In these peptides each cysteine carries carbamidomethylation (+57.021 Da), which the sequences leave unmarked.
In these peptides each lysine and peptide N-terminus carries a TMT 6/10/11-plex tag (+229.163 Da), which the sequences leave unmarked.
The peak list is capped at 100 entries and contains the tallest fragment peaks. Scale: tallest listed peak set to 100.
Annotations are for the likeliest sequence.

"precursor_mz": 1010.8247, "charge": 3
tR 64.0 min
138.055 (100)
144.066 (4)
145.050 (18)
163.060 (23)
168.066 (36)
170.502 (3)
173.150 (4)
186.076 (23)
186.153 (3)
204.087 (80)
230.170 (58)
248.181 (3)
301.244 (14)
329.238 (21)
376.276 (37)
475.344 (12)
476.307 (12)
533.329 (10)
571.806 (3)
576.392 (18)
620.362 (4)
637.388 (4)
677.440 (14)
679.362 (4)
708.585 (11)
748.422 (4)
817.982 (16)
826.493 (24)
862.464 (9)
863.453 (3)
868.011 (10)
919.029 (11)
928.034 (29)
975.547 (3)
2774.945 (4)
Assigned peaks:
138.055  ox HexNAc fragment
204.087  ox HexNAc
230.170  tag ion
376.276  y1
168.066  ox HexNAc-2H2O
928.034  Y1^2
826.493  Y0^2
186.076  ox HexNAc-H2O
329.238  b1
576.392  y3
301.244  a1
677.440  y4
475.344  y2
476.307  b2
533.329  b3
862.464  b6
144.066  ox HexNAc fragment
620.362  b4
748.422  b5
975.547  b7
Rank 1: VFGSQN(+1378.48)LTTVK, 90%
PTMs: an N-glycan of composition HexNAc2Hex6 on N6 | Molecular formula: C121[13C]8H214N18[15N]2O61 | Calculated monoisotopic mass: 3029.4467 Da | Precursor error: +1.8 ppm | Backbone bonds with an ion: 10 of 10 | Source protein: Hypoxia up-regulated protein 1 (Hyou1, Q9JKR6) | Location: 510-520 | Organism: Mus musculus

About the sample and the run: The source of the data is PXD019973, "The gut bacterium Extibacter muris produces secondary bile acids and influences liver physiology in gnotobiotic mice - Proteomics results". The sample was sourced from Mus musculus. Recorded for this sample: material: liver. Peptides were produced with trypsin as the protease. The instrument used was Q Exactive HF.